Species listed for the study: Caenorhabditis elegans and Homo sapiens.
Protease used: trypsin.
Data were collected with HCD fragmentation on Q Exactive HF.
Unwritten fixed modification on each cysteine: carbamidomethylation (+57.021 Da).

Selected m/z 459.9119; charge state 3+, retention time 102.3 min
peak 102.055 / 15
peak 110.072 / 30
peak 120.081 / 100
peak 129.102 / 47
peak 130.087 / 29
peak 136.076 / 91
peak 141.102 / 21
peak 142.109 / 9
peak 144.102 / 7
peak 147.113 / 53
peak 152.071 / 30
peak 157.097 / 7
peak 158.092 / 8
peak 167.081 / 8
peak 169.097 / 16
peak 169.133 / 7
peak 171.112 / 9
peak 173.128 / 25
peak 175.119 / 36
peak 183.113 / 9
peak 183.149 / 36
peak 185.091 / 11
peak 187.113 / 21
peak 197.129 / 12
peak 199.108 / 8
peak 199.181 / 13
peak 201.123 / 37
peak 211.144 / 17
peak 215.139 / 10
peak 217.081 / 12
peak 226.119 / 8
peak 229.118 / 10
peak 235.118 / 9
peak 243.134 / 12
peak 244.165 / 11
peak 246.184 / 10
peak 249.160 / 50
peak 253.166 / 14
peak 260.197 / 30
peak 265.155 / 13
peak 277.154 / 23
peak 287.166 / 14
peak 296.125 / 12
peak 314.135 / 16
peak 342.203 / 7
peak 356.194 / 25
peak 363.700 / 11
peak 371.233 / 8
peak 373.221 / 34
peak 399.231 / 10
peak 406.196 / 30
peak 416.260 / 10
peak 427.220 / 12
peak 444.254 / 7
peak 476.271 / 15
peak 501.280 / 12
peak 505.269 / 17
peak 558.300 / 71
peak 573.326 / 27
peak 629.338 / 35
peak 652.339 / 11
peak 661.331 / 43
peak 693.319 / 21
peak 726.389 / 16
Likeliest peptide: YIEVFPAGGAPTR (confidence 0.99)
Modifications: none
Elemental formula: C64H96N16O18
Precursor mass error: +3.6 ppm
Share of listed intensity explained: 54%
Bonds covered: 10 of 12
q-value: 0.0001
Observed mass: 1376.714 Da
Interpreted peaks: {"immonium E": 102.055, "immonium F": 120.081, "immonium Y": 136.076, "int. PA-CO": 141.102, "y1-NH3+": 158.092, "int. PA": 169.097, "int. PT-CO": 171.112, "y1+": 175.119, "y3++": 187.113, "int. PT": 199.108, "int. EV-CO": 201.123, "int. IE-CO": 215.139, "int. PAG": 226.119, "int. EV": 229.118, "int. IE": 243.134, "a2+": 249.160, "b2+": 277.154, "int. IEV": 342.203, "y3-NH3+": 356.194, "y8++": 363.700, "y3+": 373.221, "b3+": 406.196, "y4+": 444.254, "y5+": 501.280, "b4+": 505.269, "y6+": 558.300, "y7+": 629.338, "b5+": 652.339, "y8+": 726.389}